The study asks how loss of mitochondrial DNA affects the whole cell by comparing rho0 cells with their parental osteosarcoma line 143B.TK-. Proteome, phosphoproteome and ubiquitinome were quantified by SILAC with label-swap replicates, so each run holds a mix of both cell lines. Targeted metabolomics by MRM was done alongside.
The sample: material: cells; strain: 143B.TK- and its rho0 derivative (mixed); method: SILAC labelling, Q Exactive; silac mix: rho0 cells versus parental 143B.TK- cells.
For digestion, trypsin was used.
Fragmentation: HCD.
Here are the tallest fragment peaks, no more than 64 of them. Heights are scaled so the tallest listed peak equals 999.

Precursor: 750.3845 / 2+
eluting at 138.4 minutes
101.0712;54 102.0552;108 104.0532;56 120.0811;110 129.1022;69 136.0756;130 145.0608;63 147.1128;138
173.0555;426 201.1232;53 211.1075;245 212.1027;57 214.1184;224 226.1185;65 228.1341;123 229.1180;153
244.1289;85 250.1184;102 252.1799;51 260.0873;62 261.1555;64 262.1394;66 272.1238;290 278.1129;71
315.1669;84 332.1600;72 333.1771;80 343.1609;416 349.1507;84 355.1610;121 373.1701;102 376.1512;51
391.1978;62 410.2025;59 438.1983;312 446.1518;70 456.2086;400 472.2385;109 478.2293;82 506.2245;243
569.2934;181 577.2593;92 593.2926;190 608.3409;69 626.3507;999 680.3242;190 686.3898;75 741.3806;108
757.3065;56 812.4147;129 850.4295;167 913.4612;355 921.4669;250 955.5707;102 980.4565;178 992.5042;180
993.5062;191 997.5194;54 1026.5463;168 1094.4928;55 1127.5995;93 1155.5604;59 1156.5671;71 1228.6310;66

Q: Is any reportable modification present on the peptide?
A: Yes, this peptide has carbamylation on the N-terminus.

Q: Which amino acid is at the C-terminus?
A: It is lysine (K).

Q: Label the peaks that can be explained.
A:
- Imm-E, 102.0552
- y1-H2O, 129.1022
- a1, 145.0608
- y1, 147.1128
- b1, 173.0555
- internal VT, 201.1232
- a2, 244.1289
- b2, 272.1238
- b3-H2O, 355.1610
- b3, 373.1701
- b4-H2O, 456.2086
- b5-H2O, 569.2934
- y6-H2O, 608.3409
- y6, 626.3507
- y7, 741.3806
- y8, 812.4147
- y9, 913.4612
- y10, 1026.5463
- y11, 1127.5995
- y12, 1228.6310

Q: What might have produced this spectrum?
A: [Carbamyl]-EVTTLTADPPDGIK, 99%